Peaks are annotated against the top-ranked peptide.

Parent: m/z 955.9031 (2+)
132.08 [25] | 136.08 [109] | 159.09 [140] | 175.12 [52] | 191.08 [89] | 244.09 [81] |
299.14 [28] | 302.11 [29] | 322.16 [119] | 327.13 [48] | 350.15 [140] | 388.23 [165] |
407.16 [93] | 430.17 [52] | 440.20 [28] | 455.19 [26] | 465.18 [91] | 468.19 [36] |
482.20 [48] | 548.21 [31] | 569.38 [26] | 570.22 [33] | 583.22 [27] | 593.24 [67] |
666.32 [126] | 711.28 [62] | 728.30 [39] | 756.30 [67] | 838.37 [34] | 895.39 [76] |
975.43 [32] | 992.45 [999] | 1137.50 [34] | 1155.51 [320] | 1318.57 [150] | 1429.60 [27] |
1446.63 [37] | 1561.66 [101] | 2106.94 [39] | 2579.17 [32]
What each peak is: 175.12: y1 +R | 388.23: y4 +AAA | 666.32: y6 +YD | 838.37: y8 +GD | 895.39: y9 +G | 992.45: y10 +P | 1155.51: y11 +Y | 1318.57: y12 +Y | 1446.63: y13 +Q | 1561.66: y14 +D | 350.15: b2 +YW | 465.18: b3 +D | 593.24: b4 +Q | 756.30: b5 +Y | 975.43: y10-NH3 | 1137.50: y11-H2O | 1429.60: y13-NH3 | 322.16: a2 | 728.30: a5 | 244.09: int DQ | 299.14: int YY-CO | 302.11: int WD | 327.13: int YY | 407.16: int DQY | 430.17: int WDQ | 455.19: int QYY | 570.22: int DQYY | 136.08: imm(Y) | 159.09: imm(W)
Proposed sequence: YWDQYYPGGDYDAAAR (99%)
Mods: none | Monoisotopic mass: 1909.7907 Da | Precursor error: +0.5 ppm | Intensity explained: 88% | Bond coverage: 10 of 15 | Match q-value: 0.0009 | Protein: EB1 C-terminal domain-containing protein (SMACR_06655, A0A8S8ZU95) | Neutral mass: 1909.792 Da | Order not fixed by the main ion series: Y1-W2, G9-D10, Y11-D12

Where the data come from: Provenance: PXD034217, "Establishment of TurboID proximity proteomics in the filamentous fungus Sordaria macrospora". The biological source of the sample is Sordaria macrospora. Recorded for this sample: material: mycelium; medium: Sordaria Westergaard's medium with 50 nM biotin and 40 mg/L arginine; time: 4 days growth; treatment: biotin boost 10 µM, 30 min; extract: biotin affinity purification (Strep-Tactin). Proteins were digested with trypsin. Which instrument? Q Exactive HF. Fragments with a clear isotope pattern were recalculated as singly charged ions.